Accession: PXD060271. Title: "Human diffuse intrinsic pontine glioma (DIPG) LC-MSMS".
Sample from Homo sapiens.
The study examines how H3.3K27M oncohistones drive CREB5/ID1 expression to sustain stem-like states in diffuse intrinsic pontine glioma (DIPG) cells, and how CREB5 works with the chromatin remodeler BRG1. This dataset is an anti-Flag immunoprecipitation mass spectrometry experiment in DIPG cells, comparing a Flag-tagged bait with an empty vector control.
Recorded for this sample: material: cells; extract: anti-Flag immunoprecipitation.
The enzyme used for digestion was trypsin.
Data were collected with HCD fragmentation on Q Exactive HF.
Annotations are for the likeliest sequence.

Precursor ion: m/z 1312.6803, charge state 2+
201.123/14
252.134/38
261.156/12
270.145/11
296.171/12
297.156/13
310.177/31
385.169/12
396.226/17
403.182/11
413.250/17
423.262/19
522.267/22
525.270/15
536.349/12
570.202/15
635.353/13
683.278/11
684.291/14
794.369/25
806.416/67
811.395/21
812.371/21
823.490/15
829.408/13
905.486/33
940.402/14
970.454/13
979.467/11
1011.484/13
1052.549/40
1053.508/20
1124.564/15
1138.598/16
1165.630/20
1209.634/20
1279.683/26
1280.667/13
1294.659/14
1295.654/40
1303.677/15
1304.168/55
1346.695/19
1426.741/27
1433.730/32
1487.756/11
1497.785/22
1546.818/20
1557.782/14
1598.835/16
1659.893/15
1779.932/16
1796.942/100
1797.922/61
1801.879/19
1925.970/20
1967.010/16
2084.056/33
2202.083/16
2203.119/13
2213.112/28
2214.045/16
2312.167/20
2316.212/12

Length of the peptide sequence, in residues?
24 amino acid residues.

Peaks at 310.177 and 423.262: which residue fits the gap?
The difference is 113.085, which corresponds to leucine or isoleucine (L/I), residue mass 113.084.

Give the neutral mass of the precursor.
In daltons, 2623.346, from (m/z − 1.00728) × 2.

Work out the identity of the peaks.
310.177 y2+ | 423.262 y3+ | 536.349 y4+ | 823.490 y7+ | 1138.598 y10+ | 1209.634 y11+ | 1346.695 y12+ | 1433.730 y13+ | 1546.818 y14+ | 1659.893 y15+ | 1967.010 y18+ | 201.123 b2+ | 1557.782 b15+ | 1801.879 b17+ | 2202.083 b21+ | 270.145 b3-H2O+ | 979.467 b19-H2O++ | 1303.677 precursor-H2O++ | 1304.168 precursor-NH3++ | 403.182 internal DSSL

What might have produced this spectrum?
{"LSSLQEGSYLLSHAAEDSSLLIYK": "very strong, 99%"}

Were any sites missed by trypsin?
Missed cleavages: none.

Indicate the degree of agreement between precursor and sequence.
With a calculated m/z of 1312.6763, the error comes to +3.0 ppm.